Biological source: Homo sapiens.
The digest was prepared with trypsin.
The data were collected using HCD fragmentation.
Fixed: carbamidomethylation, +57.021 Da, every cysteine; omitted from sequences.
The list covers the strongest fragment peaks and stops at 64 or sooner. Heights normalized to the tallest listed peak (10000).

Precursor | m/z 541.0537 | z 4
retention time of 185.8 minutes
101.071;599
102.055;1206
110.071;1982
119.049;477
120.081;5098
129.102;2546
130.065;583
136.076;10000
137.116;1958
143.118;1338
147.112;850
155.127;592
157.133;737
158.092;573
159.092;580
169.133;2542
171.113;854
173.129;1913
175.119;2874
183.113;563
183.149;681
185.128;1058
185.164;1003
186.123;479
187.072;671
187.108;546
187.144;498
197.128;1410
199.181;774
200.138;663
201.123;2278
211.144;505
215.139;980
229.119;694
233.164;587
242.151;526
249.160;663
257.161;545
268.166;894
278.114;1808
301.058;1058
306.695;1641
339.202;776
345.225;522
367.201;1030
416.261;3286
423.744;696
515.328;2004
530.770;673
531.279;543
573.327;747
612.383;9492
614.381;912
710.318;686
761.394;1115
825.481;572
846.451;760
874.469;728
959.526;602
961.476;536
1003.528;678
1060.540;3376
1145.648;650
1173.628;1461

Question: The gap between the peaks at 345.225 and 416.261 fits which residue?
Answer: The separation is 71.036, consistent with alanine (A) at residue mass 71.037.

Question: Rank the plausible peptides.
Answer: VDLRNYLEGIYNVPVAAVR
Probability: 0.99

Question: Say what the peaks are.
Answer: 136.076 Y immonium, 612.383 y(6), 1060.540 b(9), 416.261 y(4), 175.119 y(1), 169.133 internal VP-28, 201.123 internal DL-28, 515.328 y(5), 278.114 internal NY, 306.695 y(6)^2+, 1173.628 b(10), 197.128 internal VP, 143.118 internal GI-28, 102.055 E immonium, 761.394 b(6), 268.166 internal PVA, 171.113 internal GI, 339.202 internal PVAA, 874.469 b(7), 229.119 internal DL, 1003.528 b(8), 530.770 b(9)^2+, 187.072 internal EG, 158.092 y(1)-17, 825.481 y(8), 187.108 a(2), 257.161 y(2)-17, 242.151 internal VAA, 345.225 y(3)

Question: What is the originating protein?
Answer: Large ribosomal subunit protein uL23m (MRPL23, Q16540), residues 51 to 69.

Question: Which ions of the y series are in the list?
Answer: y1, y3, y4, y5, y6 and y8.

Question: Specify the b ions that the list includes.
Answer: b6, b7, b8, b9 and b10.

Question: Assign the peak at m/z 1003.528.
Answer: At m/z 1003.528: b(8), corresponding to the first 8 residues (VDLRNYLE), charge 1+.